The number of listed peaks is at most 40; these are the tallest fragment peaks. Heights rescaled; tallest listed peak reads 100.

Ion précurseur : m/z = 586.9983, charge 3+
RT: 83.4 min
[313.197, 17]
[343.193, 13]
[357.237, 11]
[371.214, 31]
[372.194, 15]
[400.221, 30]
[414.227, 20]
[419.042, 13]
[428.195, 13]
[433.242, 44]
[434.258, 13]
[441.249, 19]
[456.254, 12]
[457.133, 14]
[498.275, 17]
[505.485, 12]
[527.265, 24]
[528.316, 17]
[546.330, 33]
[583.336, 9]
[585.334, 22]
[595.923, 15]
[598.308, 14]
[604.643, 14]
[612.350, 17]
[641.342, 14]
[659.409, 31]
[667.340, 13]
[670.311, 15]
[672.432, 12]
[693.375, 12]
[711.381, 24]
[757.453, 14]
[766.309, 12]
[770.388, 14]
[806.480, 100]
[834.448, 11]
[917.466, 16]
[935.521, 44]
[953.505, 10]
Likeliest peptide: LAPMVAAGLEFLLNATK (probable)
Modified residues: none
Bond coverage: 7 of 16
Observed mass: 1757.973 Da
Residues whose order the peaks leave open: L1-A6, A7-G8, N14-K17
Identified fragments: {"LNAT internal": 400.221, "y(4)": 433.242, "PMVAAG internal": 527.265, "y(5)-H2O": 528.316, "y(5)": 546.330, "b(6)": 583.336, "y(6)": 659.409, "b(8)-H2O": 693.375, "b(8)": 711.381, "y(7)": 806.480, "y(8)": 935.521, "b(10)": 953.505}

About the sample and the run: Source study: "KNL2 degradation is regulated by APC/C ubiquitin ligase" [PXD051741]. The sample was prepared from Arabidopsis thaliana. Conditions of this sample: extract: IgG bead affinity purification, in-gel tryptic digest. Digestion protease: trypsin. Instrument | maXis.